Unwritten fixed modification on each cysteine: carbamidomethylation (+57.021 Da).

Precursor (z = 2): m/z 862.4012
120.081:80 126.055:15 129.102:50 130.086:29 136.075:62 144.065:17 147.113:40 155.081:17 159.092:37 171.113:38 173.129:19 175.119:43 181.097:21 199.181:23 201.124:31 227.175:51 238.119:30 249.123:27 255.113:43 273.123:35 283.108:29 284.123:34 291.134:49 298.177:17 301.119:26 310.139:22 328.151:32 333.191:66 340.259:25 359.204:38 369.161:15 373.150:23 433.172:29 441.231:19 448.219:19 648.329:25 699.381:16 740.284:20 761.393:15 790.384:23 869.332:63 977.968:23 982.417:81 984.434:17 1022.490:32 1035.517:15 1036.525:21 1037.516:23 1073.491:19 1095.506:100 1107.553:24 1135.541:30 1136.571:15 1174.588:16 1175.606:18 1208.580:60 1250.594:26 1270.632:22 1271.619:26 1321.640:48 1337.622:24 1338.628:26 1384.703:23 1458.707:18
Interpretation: MGPTELLIEM[+31.9898]EDWK (high)
Modifications: dioxidation on M10; Formula: C75H118N16O26S2; Theoretical neutral mass: 1722.7845 Da; Mass error: +2.0 ppm; Intensity explained: 36%; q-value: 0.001; Protein's organism: Homo sapiens; Observed mass: 1722.788 Da; Order taken from the database: M1-T4, M10-E11
Fragment ions: [(129.102, "y1-H2O"), (130.086, "y1-NH3"), (147.113, "y1"), (159.092, "imm. W"), (310.139, "internal-PTE-H2O"), (328.151, "internal-PTE"), (333.191, "y2"), (340.259, "internal-LLI"), (369.161, "b4-H2O"), (441.231, "internal-PTEL"), (448.219, "y3"), (740.284, "y5"), (869.332, "y6"), (982.417, "y7"), (1095.506, "y8"), (1208.580, "y9"), (1337.622, "y10"), (1338.628, "y10 M+1")]

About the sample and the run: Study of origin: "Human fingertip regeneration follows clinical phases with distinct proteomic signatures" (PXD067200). This sample is of Homo sapiens origin. Experimental condition: material: wound fluid; clinical group: fingertip amputation wound; treatment: silicone finger cap. Peptides were generated by digestion with trypsin. Instrument of acquisition: Q Exactive HF.